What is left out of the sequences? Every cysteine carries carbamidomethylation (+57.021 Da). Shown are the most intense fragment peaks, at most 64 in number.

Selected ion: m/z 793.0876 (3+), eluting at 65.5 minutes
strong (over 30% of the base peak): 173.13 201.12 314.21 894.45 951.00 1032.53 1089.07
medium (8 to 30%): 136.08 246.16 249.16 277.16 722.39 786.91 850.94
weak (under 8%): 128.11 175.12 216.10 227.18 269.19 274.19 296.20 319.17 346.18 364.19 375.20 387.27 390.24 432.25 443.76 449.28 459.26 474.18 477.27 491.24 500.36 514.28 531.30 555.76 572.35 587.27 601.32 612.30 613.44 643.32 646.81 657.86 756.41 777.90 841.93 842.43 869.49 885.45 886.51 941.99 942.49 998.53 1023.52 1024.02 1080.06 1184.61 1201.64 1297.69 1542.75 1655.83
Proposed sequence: SILYLSQEELWELLEREAR (0.99)
PTMs: none
Elemental formula: C107H169N27O34
Precursor mass error: +3.5 ppm
Share of listed intensity explained: 95%
Backbone bonds with an ion: 14 of 18
Protein: Isopentenyl-diphosphate delta-isomerase 2 (IDI2, Q9BXS1)
Residues: 170-188
Taxon: Homo sapiens
Residues whose order the peaks leave open: S1-I2, W11-E12, L13-E15
Peak identities: imm Y = 136.08, a2 = 173.13, y1 = 175.12, b2 = 201.12, int(SQ) = 216.10, int(IL) = 227.18, y2 = 246.16, int(LY-CO) = 249.16, int(LY) = 277.16, b3-H2O = 296.20, b3 = 314.21, int(YLS-H2O) = 346.18, int(YLS) = 364.19, y3 = 375.20, int(ILY) = 390.24, y7^2+ = 443.76, a4 = 449.28, b4-H2O = 459.26, int(SQEE) = 474.18, b4 = 477.27, y4-NH3 = 514.28, y4 = 531.30, b5-H2O = 572.35, y9^2+ = 601.32, y5-NH3 = 643.32, y10^2+ = 657.86, y11^2+ = 722.39, y6-NH3 = 756.41, y12-H2O^2+ = 777.90, y12^2+ = 786.91, y13-H2O^2+ = 841.93, y13-NH3^2+ = 842.43, y13^2+ = 850.94, y7-NH3 = 869.49, y14-H2O^2+ = 885.45, y7 = 886.51, y14^2+ = 894.45, y15-H2O^2+ = 941.99, y15-NH3^2+ = 942.49, y15^2+ = 951.00, y8-NH3 = 998.53, y16-H2O^2+ = 1023.52, y16-NH3^2+ = 1024.02, y16^2+ = 1032.53, y17-H2O^2+ = 1080.06, y17^2+ = 1089.07, y9-NH3 = 1184.61, y9 = 1201.64, y10-NH3 = 1297.69

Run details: Sample source (organism): Homo sapiens. Digestion: trypsin. Acquired with HCD fragmentation.